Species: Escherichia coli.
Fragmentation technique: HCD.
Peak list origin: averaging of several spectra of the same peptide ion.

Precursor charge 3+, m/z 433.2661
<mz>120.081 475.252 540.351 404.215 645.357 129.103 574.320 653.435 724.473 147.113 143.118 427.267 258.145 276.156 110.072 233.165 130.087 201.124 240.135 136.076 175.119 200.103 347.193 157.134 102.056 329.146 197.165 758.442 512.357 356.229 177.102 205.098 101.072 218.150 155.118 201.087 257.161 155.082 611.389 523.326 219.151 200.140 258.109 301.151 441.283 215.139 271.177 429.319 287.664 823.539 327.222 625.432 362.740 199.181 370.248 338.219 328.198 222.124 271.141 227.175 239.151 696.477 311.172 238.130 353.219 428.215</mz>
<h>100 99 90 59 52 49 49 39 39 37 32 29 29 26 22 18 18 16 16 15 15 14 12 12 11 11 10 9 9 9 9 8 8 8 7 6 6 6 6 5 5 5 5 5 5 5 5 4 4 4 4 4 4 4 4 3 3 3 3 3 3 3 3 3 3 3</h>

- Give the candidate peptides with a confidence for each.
  KQVAILAVAGAEK
Estimated confidence: 0.99
Close rivals: none found

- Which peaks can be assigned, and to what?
  147.113 y1
276.156 y2
347.193 y3
404.215 y4
475.252 y5
238.130 y5++
574.320 y6
287.664 y6++
645.357 y7
758.442 y8
257.161 b2
356.229 b3
427.267 b4
540.351 b5
653.435 b6
327.222 b6++
724.473 b7
362.740 b7++
823.539 b8
129.103 y1-H2O
130.087 y1-NH3
258.145 y2-H2O
239.151 b2-H2O
240.135 b2-NH3
120.081 b2-H2O++
338.219 b3-H2O
523.326 b5-NH3
512.357 a5
625.432 a6
696.477 a7
199.181 IL-CO internal
200.103 AGA internal
201.087 AE internal
227.175 IL internal
258.109 GAE internal
329.146 AGAE internal
101.072 imm(Q)
102.056 imm(E)

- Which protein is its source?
  ATP synthase subunit b (atpF, P0ABA0), residues 122 to 134.

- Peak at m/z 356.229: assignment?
  The signal at m/z 356.229 is annotated b3: the first 3 residues (KQV), charge 1+.

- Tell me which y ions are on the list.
  y1, y2, y3, y4, y5, y6, y7 and y8.

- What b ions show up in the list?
  b2, b3, b4, b5, b6, b7 and b8.